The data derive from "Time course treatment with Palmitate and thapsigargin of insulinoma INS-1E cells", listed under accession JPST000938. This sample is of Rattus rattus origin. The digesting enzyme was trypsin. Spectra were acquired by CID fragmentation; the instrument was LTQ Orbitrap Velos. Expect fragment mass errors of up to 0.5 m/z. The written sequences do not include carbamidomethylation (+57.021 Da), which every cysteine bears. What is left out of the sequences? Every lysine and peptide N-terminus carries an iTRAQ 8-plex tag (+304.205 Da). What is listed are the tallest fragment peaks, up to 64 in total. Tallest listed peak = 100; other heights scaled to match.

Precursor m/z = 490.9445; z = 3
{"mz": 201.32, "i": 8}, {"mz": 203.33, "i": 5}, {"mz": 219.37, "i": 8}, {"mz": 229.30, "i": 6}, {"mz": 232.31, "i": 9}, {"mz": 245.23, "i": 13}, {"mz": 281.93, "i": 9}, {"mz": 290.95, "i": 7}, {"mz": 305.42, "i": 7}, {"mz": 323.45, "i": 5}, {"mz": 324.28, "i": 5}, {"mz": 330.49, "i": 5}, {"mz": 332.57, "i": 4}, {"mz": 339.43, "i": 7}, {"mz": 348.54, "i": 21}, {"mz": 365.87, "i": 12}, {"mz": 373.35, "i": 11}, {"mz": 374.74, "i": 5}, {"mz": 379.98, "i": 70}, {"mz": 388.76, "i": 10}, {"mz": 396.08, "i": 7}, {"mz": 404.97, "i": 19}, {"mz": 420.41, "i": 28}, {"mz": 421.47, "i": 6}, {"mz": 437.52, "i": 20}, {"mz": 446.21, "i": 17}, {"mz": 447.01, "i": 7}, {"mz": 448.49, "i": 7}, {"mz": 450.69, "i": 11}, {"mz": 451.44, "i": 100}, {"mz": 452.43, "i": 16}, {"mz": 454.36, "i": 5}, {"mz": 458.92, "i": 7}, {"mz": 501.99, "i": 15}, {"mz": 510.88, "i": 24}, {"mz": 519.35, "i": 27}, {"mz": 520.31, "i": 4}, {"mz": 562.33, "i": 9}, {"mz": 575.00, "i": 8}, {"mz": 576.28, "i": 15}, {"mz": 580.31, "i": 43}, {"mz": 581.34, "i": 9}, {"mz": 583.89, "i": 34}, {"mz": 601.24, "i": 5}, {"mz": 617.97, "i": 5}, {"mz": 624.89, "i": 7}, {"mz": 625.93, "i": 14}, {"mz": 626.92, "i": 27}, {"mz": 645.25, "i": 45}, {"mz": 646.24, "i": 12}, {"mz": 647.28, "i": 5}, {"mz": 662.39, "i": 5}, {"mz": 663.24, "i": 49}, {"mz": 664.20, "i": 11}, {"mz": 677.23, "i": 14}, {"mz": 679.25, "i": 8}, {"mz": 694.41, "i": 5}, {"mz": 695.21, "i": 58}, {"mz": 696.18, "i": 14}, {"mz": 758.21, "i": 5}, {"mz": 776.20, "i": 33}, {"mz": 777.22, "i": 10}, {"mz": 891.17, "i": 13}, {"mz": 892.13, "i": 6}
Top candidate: DVGSLDEK
Estimated confidence: 0.99
Chemical formula: C49[13C]14H107N15[15N]2O22
Monoisotopic mass: 1469.8187 Da
Matched intensity: 55%
Protein match: S100 calcium binding protein A13 (S100a13, A0ABK0L907)
Neutral mass: 1469.812 Da
Stretches of unproven order: D1-V2
Assigned peaks: 379.98 b(5)-H2O(2+), 388.76 b(5)(2+), 404.97 y(4)(2+), 446.21 b(6)(2+), 448.49 y(5)(2+), 451.44 y(1), 452.43 y(1) 13C, 501.99 b(7)-H2O(2+), 510.88 b(7)(2+), 519.35 b(2), 520.31 b(2) 13C, 562.33 y(2)-H2O, 576.28 b(3), 580.31 y(2), 581.34 y(2) 13C, 663.24 b(4), 664.20 b(4) 13C, 695.21 y(3), 696.18 y(3) 13C, 776.20 b(5), 777.22 b(5) 13C